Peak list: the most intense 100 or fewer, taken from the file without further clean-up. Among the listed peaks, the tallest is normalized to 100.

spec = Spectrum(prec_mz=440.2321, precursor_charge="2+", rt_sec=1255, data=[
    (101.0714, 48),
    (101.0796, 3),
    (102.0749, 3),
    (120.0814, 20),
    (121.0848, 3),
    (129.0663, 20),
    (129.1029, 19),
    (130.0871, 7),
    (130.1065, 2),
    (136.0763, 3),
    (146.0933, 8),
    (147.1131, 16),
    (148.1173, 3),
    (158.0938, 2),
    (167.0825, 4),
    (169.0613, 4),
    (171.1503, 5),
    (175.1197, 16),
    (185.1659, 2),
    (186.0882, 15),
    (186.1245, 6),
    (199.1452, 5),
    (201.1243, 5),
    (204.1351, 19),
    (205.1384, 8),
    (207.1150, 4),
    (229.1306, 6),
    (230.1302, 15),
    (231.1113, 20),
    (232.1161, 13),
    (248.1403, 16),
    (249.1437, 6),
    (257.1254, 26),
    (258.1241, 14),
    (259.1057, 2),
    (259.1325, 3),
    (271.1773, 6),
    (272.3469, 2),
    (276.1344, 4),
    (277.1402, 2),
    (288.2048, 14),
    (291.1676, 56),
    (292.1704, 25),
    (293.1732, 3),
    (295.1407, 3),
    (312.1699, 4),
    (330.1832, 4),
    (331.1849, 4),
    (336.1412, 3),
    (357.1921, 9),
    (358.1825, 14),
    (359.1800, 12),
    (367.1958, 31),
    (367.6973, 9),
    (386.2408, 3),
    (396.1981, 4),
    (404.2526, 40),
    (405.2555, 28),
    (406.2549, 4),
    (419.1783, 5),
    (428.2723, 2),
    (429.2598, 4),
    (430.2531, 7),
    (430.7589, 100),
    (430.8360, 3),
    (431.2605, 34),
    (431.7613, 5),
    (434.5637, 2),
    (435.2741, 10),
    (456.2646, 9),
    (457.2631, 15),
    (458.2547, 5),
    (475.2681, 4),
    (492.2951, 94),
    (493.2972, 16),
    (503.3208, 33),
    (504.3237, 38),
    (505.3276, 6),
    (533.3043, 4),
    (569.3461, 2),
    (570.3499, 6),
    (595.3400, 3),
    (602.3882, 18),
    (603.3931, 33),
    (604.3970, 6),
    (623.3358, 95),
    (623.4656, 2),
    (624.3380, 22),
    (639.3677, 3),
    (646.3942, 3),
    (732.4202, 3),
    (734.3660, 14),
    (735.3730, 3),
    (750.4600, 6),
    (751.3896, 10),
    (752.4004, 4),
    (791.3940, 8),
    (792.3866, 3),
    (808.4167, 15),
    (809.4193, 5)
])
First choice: AGQMGFIR
Match confidence: 99%
PTMs: none
Formula: C38H62N12O10S
Monoisotopic mass: 878.4433 Da
Error: +7.3 ppm
Taxon: Nitratidesulfovibrio vulgaris
Measured neutral mass: 878.450 Da
Residues the ladder does not order: none
Marked peaks: 101.0714: a2 | 102.0749: a2 iso1 | 120.0814: immonium F | 121.0848: immonium F iso1 | 129.0663: b2 | 158.0938: y1-NH3 | 175.1197: y1 | 229.1306: a3 | 257.1254: b3 | 271.1773: y2-NH3 | 288.2048: y2 | 312.1699: y5^2+ | 336.1412: internal MGF | 396.1981: y7-NH3^2+ | 435.2741: y3 | 475.2681: y4-NH3 | 492.2951: y4 | 493.2972: y4 iso1 | 623.3358: y5 | 624.3380: y5 iso1 | 734.3660: y6-NH3 | 735.3730: y6-NH3 iso1 | 751.3896: y6 | 791.3940: y7-NH3 | 808.4167: y7 | 809.4193: y7 iso1
Probably co-isolated: QFVVISGK [z=2] - 147.1131: y1 | 204.1351: y2 | 276.1344: b2 | 291.1676: y3 | 404.2526: y4 | 503.3208: y5 | 602.3882: y6

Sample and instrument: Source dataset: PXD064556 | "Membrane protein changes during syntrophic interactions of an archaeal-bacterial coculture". Species listed for the study: Nitratidesulfovibrio vulgaris str. Hildenborough and Methanococcus maripaludis S2. Conditions of this sample: material: whole cells; medium: CCMA medium, anaerobic, 37 °C; time: stationary phase. Proteolytic enzyme: trypsin. Fragment spectra were generated by HCD and measured on Orbitrap Exploris 480.